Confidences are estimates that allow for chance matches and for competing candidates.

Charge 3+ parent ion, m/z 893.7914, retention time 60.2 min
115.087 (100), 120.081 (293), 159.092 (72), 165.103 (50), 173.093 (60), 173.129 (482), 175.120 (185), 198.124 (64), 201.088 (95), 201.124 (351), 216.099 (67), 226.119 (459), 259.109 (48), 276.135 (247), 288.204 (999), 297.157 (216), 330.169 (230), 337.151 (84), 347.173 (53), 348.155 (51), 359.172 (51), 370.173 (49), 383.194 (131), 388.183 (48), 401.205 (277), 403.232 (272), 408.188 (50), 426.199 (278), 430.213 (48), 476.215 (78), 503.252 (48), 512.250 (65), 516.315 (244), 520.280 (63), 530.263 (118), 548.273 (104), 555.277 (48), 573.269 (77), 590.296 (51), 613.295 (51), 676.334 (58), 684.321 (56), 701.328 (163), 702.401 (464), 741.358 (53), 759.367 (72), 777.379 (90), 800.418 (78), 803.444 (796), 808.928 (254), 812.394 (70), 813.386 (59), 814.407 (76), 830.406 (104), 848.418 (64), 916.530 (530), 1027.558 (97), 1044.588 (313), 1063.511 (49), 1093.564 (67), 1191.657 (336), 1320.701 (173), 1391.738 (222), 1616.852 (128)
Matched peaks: y1 at 175.120; y2 at 288.204; y3 at 403.232; y4 at 516.315; y5 at 702.401; y6 at 803.444; y7 at 916.530; y8 at 1044.588; y9 at 1191.657; y10 at 1320.701; y11 at 1391.738; y13 at 1616.852; y13++ at 808.928; b2 at 201.124; b3 at 330.169; b4 at 401.205; b5 at 548.273; b6 at 676.334; b7 at 777.379; b8 at 848.418; b10 at 1063.511; y8-NH3 at 1027.558; y13-NH3++ at 800.418; b4-H2O at 383.194; b5-H2O at 530.263; b7-H2O at 759.367; b8-H2O at 830.406; a2 at 173.129; a5 at 520.280; internal TA at 173.093; internal QP-CO at 198.124; internal EA at 201.088; internal SQ at 216.099; internal QP at 226.119; internal FQ at 276.135; internal PQA at 297.157; internal AFQ at 347.173; internal EAF at 348.155; internal QTAS at 388.183; internal PQAE at 426.199; internal EAFQ at 476.215; internal PQAEF at 573.269; internal PQAEFQ at 701.328; imm F at 120.081; imm W at 159.092
ID: SIEAFQTASQPQAEFQLTWLDLR (confident)
Modifications: none | Molecular formula: C121H183N31O38 | Theoretical neutral mass: 2678.3340 Da | Mass error: +6.8 ppm | Matched intensity: 90% | Bond coverage: 19 of 22 | From protein: Transforming growth factor beta activator LRRC32 (LRRC32, Q14392) | Location: 229-251 | Precursor neutral mass: 2678.352 Da

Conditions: The sample derives from Homo sapiens. Fragment ions were generated by HCD.